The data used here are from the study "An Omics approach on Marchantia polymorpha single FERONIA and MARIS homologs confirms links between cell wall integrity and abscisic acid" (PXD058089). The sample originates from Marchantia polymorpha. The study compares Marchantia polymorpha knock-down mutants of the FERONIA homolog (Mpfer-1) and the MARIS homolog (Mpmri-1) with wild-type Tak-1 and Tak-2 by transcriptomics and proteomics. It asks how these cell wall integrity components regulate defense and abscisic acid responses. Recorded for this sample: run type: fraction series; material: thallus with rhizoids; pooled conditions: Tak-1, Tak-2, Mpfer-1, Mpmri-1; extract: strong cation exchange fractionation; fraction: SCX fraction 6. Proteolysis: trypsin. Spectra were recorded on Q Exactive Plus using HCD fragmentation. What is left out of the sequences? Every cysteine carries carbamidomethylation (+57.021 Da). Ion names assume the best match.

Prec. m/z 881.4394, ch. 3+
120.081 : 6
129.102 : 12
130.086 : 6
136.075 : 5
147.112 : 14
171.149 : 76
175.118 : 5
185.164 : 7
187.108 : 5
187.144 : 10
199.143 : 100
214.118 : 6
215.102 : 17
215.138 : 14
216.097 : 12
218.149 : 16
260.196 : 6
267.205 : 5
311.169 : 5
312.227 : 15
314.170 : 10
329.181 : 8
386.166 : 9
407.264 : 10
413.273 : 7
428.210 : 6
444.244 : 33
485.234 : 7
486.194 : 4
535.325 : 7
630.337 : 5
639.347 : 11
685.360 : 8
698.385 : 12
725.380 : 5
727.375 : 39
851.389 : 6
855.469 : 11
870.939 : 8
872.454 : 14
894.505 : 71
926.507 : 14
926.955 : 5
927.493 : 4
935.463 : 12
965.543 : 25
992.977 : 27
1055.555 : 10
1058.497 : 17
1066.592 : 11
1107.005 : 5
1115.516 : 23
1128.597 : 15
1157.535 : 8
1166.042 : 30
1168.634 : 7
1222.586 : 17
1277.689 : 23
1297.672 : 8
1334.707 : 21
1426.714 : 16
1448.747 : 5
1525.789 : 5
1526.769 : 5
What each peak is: 147.112: y1 +K, 218.149: y2 +A, 444.244: y4 +PE, 727.375: y6 +PW, 855.469: y7 +K, 926.507: y8 +A, 1055.555: y9 +E, 1168.634: y10 +L, 1297.672: y11 +E, 1426.714: y12 +E, 1525.789: y13 +V, 870.939: y15++ +NT, 935.463: y16++ +E, 992.977: y17++ +D, 1058.497: y18++ +M, 1115.516: y19++ +N, 1166.042: y20++ +T, 1222.586: y21++ +I, 199.143: b2 +VV, 312.227: b3 +I, 413.273: b4 +T, 129.102: y1-H2O, 130.086: y1-NH3, 329.181: y3-H2O, 926.955: y16-NH3++, 1107.005: y19-NH3++, 1157.535: y20-NH3++, 171.149: a2, 187.144: int IT-CO, 215.138: int IT, 216.097: int TN
Suggested sequence: VVITNMDENTVEELEAKPWPEAK
Posterior probability: 0.99
Modifications: none
Molecular formula: C116H184N28O40S
Calculated mass: 2641.2945 Da
Mass error: +0.7 ppm
Intensity explained: 62%
Backbone bonds with an ion: 18 of 22
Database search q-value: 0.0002
Probably mixed in: VDVNGPNTAPVYQFLK/2 at m/z 881.46, with 215.102: b2, 260.196: y2, 314.170: b3, 407.264: y3, 428.210: b4, 485.234: b5, 535.325: y4, 698.385: y5, 894.505: y7, 965.543: y8, 1066.592: y9, 1277.689: y11, 1334.707: y12, 1448.747: y13